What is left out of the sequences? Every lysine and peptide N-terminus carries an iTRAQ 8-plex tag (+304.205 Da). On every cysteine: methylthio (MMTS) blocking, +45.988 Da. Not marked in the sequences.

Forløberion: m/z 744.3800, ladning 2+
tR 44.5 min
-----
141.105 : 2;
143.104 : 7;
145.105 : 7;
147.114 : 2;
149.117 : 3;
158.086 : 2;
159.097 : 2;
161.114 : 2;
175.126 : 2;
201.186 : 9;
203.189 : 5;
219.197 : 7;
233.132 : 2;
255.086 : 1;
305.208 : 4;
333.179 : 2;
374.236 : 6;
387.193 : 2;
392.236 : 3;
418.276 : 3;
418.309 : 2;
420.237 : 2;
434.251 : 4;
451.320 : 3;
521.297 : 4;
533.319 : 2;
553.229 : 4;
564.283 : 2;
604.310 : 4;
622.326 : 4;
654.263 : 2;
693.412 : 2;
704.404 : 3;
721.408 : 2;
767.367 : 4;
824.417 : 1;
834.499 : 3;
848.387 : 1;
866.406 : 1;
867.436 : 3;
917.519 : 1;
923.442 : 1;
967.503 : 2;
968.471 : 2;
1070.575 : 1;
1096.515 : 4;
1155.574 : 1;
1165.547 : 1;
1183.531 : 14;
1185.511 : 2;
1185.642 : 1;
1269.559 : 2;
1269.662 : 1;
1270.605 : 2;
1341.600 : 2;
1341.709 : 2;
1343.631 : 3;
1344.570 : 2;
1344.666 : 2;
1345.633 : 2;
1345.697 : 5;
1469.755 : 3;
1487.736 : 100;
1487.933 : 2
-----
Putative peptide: SETVLTCATGR - 90%
Calculated monoisotopic mass: 1486.7427 Da; Precursor mass error: +1.9 ppm; Explained intensity: 12%; Backbone bonds with an ion: 7 of 10; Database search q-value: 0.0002; From protein: Integrin alpha-3 (ITGA3, P26006); Organism: Homo sapiens; Order not fixed by the main ion series: C7-A8, T9-R11
Ion assignments: 387.193 is y_4-NH3 | 521.297 is b_2 | 553.229 is y_5 | 622.326 is b_3 | 654.263 is y_6 | 693.412 is a_4 | 721.408 is b_4 | 767.367 is y_7 | 834.499 is b_5 | 866.406 is y_8 | 917.519 is b_6-H2O | 1096.515 is y_10 | 1155.574 is b_8

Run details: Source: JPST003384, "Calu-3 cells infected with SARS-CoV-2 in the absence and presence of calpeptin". The sample was taken from Homo sapiens. The sample: strain: Calu-3; material: cells. Digested with trypsin. Instrument used: TripleTOF 5600.